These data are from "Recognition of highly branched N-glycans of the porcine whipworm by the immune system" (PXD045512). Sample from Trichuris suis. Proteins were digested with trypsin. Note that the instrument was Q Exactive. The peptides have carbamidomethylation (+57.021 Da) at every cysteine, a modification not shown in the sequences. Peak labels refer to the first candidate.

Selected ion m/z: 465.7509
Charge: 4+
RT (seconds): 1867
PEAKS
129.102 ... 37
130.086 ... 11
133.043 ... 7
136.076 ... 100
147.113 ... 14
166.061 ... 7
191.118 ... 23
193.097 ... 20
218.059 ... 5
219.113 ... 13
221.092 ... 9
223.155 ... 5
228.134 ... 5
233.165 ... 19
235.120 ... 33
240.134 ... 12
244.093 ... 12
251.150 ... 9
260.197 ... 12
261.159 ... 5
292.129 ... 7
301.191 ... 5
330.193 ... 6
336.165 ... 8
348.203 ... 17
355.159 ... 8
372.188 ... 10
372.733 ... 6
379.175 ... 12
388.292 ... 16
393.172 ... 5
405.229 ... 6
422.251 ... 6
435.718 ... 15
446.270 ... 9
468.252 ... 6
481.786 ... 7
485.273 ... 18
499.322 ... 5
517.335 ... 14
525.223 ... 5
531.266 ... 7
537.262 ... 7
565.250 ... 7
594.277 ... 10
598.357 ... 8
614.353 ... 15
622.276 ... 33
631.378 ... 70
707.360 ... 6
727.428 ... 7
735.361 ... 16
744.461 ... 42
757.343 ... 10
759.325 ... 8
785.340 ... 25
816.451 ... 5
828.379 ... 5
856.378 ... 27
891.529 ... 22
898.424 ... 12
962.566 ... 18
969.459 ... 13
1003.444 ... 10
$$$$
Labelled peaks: y_1-H2O (129.102) | y_1-NH3 (130.086) | Imm-C(cam) (133.043) | Imm-Y (136.076) | y_1 (147.113) | int(AF-CO) (191.118) | int(GY-CO) (193.097) | int(GC) (218.059) | int(AF) (219.113) | int(GY) (221.092) | int(HL-CO) (223.155) | int(IN) (228.134) | int(FI-CO) (233.165) | int(PH) (235.120) | int(NE) (244.093) | int(HL) (251.150) | y_2 (260.197) | int(FI) (261.159) | int(GYA) (292.129) | b_3-H2O (330.193) | b_3 (348.203) | int(NEK) (372.188) | y_6(2+) (372.733) | y_3 (388.292) | y_7(2+) (446.270) | y_8(2+) (481.786) | int(INEK) (485.273) | y_4-H2O (499.322) | y_4 (517.335) | y_5-NH3 (614.353) | int(PHLGCG) (622.276) | y_5 (631.378) | y_6-NH3 (727.428) | b_7 (735.361) | y_6 (744.461) | y_7 (891.529) | b_8 (898.424) | y_8 (962.566) | b_9 (969.459)
Peptide call: LPHLGCGYAFINEKLK (99%)
Mods: only the fixed ones; Molecular formula: C86H134N22O22S; Mass error: -1.0 ppm; Matched intensity: 75%; Bonds covered: 10 of 15; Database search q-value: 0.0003; Stretches of unproven order: L1-H3, L4-G7